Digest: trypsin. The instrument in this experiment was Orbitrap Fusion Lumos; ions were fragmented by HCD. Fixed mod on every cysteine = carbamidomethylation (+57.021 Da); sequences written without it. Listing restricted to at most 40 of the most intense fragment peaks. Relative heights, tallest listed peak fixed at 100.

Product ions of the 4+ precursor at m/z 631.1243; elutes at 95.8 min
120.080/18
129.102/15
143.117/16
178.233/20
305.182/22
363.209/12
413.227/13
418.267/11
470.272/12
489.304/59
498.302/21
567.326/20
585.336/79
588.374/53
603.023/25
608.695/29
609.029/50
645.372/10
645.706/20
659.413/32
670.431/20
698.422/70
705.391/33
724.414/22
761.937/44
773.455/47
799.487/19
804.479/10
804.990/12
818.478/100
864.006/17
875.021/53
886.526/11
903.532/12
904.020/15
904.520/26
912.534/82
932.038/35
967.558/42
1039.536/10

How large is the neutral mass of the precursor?
2520.468 Da, found by subtracting 1.00728 from the m/z and multiplying the difference by 4.

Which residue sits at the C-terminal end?
Lysine (K).

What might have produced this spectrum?
RLLDSLPEDTRLILLNAVALSAK (99%)

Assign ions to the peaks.
129.102 y1-H2O, 305.182 y3, 418.267 y4, 489.304 y5, 498.302 b4, 567.326 b5-H2O, 585.336 b5, 588.374 y6, 608.695 y17 3+, 609.029 y17 3+ iso1, 645.372 b17 3+, 645.706 b17 3+ iso1, 659.413 y7, 698.422 b6, 705.391 b12 2+, 761.937 b13 2+, 773.455 y8, 799.487 y15 2+, 818.478 b14 2+, 864.006 y16 2+, 875.021 b15 2+, 886.526 y9, 903.532 y17-H2O 2+, 904.020 y17-NH3 2+, 904.520 y17-NH3 2+ iso1, 912.534 y17 2+, 932.038 b16 2+, 967.558 b17 2+, 1039.536 b9

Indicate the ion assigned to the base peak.
The signal at m/z 818.478 is annotated b14 2+: the first 14 residues (RLLDSLPEDTRLIL), charge 2+.

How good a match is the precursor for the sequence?
The calculated m/z equals 631.1233; accordingly, the error equals +1.7 ppm.

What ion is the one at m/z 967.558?
Ion b17 2+ is the peak at m/z 967.558: the first 17 residues (RLLDSLPEDTRLILLNA), charge 2+.